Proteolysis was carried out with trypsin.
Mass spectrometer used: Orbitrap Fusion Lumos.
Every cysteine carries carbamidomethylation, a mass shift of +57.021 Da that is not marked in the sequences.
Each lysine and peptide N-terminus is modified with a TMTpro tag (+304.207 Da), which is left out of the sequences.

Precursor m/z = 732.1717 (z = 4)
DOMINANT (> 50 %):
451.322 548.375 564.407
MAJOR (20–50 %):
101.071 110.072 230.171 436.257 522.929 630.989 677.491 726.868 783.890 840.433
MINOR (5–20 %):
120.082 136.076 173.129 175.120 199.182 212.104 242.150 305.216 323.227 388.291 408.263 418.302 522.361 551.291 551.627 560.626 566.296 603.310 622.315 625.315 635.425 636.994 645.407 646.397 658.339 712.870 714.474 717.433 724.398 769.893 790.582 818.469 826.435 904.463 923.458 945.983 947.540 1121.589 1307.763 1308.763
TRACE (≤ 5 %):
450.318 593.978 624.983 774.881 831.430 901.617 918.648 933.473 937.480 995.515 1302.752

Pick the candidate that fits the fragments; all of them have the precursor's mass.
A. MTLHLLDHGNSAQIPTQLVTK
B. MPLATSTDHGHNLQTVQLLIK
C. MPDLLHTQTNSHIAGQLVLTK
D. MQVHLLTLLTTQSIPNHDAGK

Candidate B, MPLATSTDHGHNLQTVQLLIK.

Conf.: 99%
Marked peaks:
451.322: y1 +K
564.407: y2 +I
677.491: y3 +L
790.582: y4 +L
436.257: b1 +M
646.397: b3 +PL
717.433: b4 +A
1121.589: b8
658.339: b10(2+) +HG
726.868: b11(2+) +H
783.890: b12(2+) +N
522.929: b12(3+)
840.433: b13(2+) +L
560.626: b13(3+)
904.463: b14(2+) +Q
603.310: b14(3+)
636.994: b15(3+) +T
901.617: y5-NH3
774.881: b12-H2O(2+)
831.430: b13-H2O(2+)
945.983: b15-H2O(2+)
995.515: b16-H2O(2+)
408.263: a1
242.150: int LQ
101.071: immonium Q
110.072: immonium H
305.216: whole tag